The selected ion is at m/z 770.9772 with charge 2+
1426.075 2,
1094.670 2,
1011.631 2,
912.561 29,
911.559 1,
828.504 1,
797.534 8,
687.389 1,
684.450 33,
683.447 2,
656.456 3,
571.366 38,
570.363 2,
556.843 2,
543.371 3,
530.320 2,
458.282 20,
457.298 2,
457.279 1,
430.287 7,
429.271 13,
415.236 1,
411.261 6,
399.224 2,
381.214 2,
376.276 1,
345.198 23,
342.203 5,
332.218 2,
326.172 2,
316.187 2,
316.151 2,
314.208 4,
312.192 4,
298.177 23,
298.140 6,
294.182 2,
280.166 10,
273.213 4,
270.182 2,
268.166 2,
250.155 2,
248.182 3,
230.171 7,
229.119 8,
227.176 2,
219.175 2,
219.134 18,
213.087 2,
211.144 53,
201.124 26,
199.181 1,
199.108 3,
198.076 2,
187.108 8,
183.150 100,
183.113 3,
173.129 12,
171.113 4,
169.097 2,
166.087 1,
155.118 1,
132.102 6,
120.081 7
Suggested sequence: [TMT6plex]-DILLLDVTPLSL - 0.50 or [TMT6plex]-DLLLLDVTPLSL - 0.50
These differ only by I and L, which have the same mass.
Observed mass: 1539.940 Da
Marked peaks (top candidate): internal PL-CO (183.15); internal PL (211.14); b3 (571.37); b4 (684.45); b6 (912.56); y2-H2O (201.12); internal VTP (298.18); b1 (345.20); b2 (458.28); y2 (219.13); y4 (429.27); internal VTP-H2O (280.17); b5 (797.53); internal LD (229.12); a2 (430.29); whole tag (230.17); internal DVT-H2O (298.14); y1 (132.10); y4-H2O (411.26); internal LLD (342.20); y3-H2O (314.21); internal TP-CO (171.11); internal TPL (312.19); internal TP (199.11); a4 (656.46); a3 (543.37); b7 (1011.63); b8-H2O (1094.67); y3 (332.22); internal DVT (316.15); internal IL (227.18); internal TPL-H2O (294.18); internal TPLS (399.22); y5 (530.32); internal IL-CO (199.18)

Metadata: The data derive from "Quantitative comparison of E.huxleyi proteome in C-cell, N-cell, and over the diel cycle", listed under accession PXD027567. The sample analysed here came from Emiliania huxleyi. Digestion protease: trypsin. Tandem mass spectra were obtained on Q Exactive HF by means of HCD fragmentation.